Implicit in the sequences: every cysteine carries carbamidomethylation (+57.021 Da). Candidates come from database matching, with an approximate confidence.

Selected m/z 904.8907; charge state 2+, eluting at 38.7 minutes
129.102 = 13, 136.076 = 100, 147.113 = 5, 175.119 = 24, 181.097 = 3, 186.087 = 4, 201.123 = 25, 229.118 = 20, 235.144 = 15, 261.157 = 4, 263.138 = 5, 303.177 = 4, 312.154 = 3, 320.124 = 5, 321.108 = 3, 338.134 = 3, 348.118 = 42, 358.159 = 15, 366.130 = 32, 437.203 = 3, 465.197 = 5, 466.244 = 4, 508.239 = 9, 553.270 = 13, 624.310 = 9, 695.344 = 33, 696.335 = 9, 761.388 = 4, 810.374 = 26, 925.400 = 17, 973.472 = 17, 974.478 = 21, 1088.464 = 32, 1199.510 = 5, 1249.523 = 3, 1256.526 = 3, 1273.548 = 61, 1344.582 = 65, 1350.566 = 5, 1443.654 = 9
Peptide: N(+0.98)SYVAGQYDDAASYQR
Est. probability: 98%
Precursor error: +1.1 ppm
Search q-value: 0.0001
Species: Homo sapiens
Stretches of unproven order: N1-Y3, G6-Q7
Peak identities:
  136.076 immonium Y
  1344.582 y12+
  1273.548 y11+
  348.118 b3-H2O+
  695.344 y6+
  366.130 b3+
  1088.464 y9+
  810.374 y7+
  175.119 y1+
  925.400 y8+
  235.144 YV-CO internal
  553.270 y4+
  624.310 y5+
  1443.654 y13+
  1199.510 y10-NH3+
  465.197 b4+
  263.138 YV internal
  303.177 y2+
  466.244 y3+
  186.087 GQ internal
  338.134 a3+
  437.203 a4+

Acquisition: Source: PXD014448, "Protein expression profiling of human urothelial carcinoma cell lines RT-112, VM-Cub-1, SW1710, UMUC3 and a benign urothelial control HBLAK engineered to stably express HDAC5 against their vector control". This sample is of Homo sapiens origin. Experimental condition: strain: UM-UC-3; material: cultured cells; genotype: empty vector control; health: urothelial carcinoma; medium: DMEM GlutaMAX with 10% fetal calf serum. enzyme=trypsin. MS instrument: Q Exactive | fragmentation: HCD.